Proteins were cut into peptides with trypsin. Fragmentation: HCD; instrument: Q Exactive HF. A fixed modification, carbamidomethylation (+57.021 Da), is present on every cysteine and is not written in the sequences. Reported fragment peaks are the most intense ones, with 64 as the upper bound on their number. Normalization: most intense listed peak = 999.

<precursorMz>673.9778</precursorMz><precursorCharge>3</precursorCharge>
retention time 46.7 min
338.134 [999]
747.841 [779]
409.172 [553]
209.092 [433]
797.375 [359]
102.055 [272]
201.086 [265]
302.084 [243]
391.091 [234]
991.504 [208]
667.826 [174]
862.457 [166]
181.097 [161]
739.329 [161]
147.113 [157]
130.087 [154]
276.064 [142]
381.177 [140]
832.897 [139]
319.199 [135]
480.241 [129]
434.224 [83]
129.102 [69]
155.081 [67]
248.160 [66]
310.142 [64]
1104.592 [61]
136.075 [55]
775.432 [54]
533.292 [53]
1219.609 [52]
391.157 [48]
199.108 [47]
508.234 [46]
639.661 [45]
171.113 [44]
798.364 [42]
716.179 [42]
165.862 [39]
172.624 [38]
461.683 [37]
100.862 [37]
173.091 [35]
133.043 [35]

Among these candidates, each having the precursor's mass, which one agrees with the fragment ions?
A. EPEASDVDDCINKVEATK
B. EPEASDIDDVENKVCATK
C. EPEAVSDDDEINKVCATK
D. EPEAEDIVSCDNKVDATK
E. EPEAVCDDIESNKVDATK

E = EPEAVCDDIESNKVDATK. Series b and y, matched ions: 5 for A, 5 for B, 6 for C, 8 for D and 14 for E.

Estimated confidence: very high
Identified fragments: 102.055: a1, 129.102: y1-H2O, 130.087: y1-NH3, 133.043: immonium C(cam), 147.113: y1, 155.081: internal AT-H2O, 171.113: internal AV, 173.091: internal AT, 199.108: a2, 201.086: internal EA, 209.092: b2-H2O, 248.160: y2, 276.064: internal CD, 319.199: y3, 338.134: b3-H2O, 391.091: internal CDD, 409.172: b4-H2O, 434.224: y4, 508.234: b5-H2O, 533.292: y5, 667.826: y12++, 739.329: y13-NH3++, 747.841: y13++, 775.432: y7, 797.375: y14++, 832.897: y15++, 862.457: y8, 991.504: y9, 1104.592: y10, 1219.609: y11